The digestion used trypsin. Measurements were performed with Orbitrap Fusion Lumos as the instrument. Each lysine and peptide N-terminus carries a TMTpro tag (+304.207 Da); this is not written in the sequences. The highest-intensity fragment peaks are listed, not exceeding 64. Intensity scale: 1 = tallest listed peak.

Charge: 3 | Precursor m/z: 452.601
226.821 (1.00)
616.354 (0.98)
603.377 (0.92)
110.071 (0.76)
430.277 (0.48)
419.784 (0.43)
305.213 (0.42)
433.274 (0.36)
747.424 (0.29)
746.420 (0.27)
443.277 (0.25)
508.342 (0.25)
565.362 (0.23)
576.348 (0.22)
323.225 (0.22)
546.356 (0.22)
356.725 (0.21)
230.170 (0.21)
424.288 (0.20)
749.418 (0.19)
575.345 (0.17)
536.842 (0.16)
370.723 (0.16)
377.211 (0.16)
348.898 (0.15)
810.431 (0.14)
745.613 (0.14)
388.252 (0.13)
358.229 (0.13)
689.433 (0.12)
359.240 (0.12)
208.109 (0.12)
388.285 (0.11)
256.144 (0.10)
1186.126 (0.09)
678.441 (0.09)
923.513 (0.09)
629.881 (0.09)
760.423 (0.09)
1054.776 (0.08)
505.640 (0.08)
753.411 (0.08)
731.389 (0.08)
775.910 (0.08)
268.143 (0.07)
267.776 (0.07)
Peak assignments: y3 = 359.240, y4 = 430.277, y5 = 616.354, y6 = 753.411, y6++ = 377.211, y7 = 810.431, y8 = 923.513, b2 = 433.274, b3 = 546.356, b4 = 603.377, b5++ = 370.723, immonium H = 110.071, cleaved tag = 305.213
What it could be:
1. GALGHWAAIR (prob. 99%)
Elemental formula: C56[13C]7H99N17[15N]2O14
Explained intensity: 44%
Backbone bonds with an ion: 6 of 9
Observed mass: 1354.781 Da
Order not shown by the fragments: G1-A2, A8-R10